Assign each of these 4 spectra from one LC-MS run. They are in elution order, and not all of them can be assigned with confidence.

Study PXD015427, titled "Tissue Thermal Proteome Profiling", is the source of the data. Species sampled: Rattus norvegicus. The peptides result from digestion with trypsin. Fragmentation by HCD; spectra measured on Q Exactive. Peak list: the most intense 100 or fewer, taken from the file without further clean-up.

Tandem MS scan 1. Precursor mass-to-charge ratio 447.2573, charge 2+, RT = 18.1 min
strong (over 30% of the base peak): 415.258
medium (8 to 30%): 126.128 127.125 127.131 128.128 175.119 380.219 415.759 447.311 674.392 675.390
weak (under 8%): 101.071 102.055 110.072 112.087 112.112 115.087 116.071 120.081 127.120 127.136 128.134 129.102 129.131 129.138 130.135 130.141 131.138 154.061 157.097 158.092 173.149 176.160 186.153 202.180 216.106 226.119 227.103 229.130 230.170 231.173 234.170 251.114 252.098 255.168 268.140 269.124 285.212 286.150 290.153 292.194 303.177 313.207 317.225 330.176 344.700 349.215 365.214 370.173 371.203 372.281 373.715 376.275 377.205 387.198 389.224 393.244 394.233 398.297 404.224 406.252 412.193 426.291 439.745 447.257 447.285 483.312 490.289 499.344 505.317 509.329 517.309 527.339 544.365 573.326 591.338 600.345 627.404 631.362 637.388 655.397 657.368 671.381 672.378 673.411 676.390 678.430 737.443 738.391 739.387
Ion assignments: no assignments
Suggested sequence: no confident match

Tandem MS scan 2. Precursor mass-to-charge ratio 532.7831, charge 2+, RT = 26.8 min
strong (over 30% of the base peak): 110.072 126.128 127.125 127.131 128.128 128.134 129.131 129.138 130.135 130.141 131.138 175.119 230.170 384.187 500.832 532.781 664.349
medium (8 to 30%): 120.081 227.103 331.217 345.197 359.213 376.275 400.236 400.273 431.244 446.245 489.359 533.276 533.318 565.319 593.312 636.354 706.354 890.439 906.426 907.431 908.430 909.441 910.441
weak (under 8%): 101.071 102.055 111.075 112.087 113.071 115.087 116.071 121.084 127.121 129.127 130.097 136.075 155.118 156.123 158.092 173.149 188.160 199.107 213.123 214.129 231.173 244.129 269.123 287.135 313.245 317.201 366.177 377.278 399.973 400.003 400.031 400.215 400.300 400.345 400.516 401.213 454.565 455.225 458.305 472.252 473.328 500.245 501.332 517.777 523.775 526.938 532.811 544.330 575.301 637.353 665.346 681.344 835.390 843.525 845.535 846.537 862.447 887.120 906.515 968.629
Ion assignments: 175.119 y1 | 401.213 y3 | 472.252 y4 | 706.354 y6 | 359.213 b1 | 446.245 b2 | 593.312 b3 | 664.349 b4 | 890.439 b6 | 158.092 y1-NH3 | 287.135 y2-NH3 | 384.187 y3-NH3 | 455.225 y4-NH3 | 575.301 b3-H2O | 331.217 a1 | 565.319 a3 | 636.354 a4 | 862.447 a6 | 523.775 precursor-H2O++ | 532.781 precursor++ | 102.055 immonium E | 112.087 immonium R-NH3 | 120.081 immonium F | 230.170 cleaved tag | 126.128 reporter ion | 127.121 reporter ion | 127.125 reporter ion | 127.131 reporter ion | 128.128 reporter ion | 128.134 reporter ion | 129.127 reporter ion | 129.131 reporter ion | 129.138 reporter ion | 130.135 reporter ion | 130.141 reporter ion | 131.138 reporter ion | 121.084 immonium F isotope | 231.173 cleaved tag isotope | 637.353 a4 isotope
Suggested sequence: [TMT6plex]-ESFAPER 30%

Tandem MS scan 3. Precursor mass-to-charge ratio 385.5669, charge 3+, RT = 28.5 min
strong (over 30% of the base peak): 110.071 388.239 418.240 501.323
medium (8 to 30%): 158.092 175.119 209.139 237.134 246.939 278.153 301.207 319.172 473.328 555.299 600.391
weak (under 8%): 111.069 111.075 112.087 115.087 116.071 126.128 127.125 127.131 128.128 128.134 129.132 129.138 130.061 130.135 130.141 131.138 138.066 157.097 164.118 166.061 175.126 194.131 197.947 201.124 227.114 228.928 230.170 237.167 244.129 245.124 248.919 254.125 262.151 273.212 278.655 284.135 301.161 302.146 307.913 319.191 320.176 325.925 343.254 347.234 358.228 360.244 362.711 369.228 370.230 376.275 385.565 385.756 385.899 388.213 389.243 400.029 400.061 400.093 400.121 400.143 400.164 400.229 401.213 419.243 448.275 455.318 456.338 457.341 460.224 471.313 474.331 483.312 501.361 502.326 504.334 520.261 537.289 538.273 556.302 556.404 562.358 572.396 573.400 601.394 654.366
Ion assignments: no assignments
Suggested sequence: unidentified

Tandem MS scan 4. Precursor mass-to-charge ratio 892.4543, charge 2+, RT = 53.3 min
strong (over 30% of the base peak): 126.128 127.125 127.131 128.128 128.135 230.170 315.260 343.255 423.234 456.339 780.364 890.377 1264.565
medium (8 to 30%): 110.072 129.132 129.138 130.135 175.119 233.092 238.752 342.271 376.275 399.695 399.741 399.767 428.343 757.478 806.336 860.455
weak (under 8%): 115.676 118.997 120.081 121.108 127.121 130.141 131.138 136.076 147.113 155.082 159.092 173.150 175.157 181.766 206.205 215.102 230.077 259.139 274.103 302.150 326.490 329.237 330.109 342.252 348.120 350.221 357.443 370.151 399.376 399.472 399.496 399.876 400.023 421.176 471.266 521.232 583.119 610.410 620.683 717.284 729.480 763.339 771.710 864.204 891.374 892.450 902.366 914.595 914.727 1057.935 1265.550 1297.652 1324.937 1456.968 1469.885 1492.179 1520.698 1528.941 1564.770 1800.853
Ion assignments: no assignments
Suggested sequence: none found